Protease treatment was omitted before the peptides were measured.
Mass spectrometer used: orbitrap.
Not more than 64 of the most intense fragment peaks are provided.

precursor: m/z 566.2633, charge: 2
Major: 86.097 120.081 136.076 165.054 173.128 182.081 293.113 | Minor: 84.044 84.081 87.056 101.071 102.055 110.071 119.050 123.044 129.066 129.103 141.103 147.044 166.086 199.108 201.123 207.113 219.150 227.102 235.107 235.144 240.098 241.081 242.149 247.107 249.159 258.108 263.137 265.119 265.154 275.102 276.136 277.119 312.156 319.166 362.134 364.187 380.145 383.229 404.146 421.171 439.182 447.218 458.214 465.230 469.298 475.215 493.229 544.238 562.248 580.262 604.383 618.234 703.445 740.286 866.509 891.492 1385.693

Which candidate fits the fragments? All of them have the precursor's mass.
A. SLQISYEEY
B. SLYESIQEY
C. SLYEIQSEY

(B)
Matched b and y ion counts: 2 for A, 6 for B and 4 for C.

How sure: 99%
Annotation: immonium E-H2O 84.044, immonium L/I 86.097, immonium Q 101.071, immonium E 102.055, immonium Y 136.076, a2 173.128, y1 182.081, b2 201.123, QE-H2O internal 240.098, IQ internal 242.149, QE internal 258.108, y2-H2O 293.113, YES-H2O internal 362.134, b3 364.187, YES internal 380.145, y3-H2O 421.171, y3 439.182, a4 465.230, b4-H2O 475.215, b4 493.229, b5-H2O 562.248, b5 580.262